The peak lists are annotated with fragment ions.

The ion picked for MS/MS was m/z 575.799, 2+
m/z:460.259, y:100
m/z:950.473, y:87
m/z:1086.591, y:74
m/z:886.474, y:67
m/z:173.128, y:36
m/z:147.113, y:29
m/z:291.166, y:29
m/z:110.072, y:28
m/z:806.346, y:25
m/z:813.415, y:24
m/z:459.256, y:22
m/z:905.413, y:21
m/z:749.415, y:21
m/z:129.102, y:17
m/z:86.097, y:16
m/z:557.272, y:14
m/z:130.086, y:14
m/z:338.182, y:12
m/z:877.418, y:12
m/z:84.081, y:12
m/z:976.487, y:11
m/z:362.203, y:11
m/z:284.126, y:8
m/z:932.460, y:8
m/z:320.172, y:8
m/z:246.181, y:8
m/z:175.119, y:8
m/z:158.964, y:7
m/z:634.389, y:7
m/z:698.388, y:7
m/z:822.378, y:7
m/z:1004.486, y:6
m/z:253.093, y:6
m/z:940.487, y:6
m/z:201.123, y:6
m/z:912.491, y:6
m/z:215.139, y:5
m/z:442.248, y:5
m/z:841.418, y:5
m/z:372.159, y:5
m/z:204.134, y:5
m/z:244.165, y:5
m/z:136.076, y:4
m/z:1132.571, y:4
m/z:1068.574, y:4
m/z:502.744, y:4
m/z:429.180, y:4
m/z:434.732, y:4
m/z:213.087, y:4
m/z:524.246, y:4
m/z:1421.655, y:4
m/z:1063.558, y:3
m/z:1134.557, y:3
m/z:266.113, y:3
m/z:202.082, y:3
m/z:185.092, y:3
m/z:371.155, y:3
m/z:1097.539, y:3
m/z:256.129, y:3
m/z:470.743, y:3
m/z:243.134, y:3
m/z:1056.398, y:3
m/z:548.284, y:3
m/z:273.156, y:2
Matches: no reliable match

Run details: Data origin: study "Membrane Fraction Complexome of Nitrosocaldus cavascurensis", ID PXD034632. The material is from Candidatus Nitrosocaldus cavascurensis. Sample details: material: cell membrane fraction; medium: freshwater medium with 1 mM ammonium chloride and 1 mM pyruvate; setting: bioreactor batch culture at 68 °C, pH 7.0; extract: n-dodecyl-beta-D-maltoside solubilized membrane proteins, blue-native PAGE gel bands. The enzyme used for digestion was trypsin. Mass spectrometer: Q Exactive HF. Peaks come from MaxQuant's processed lists, in which most multiply charged fragments are given as 1+.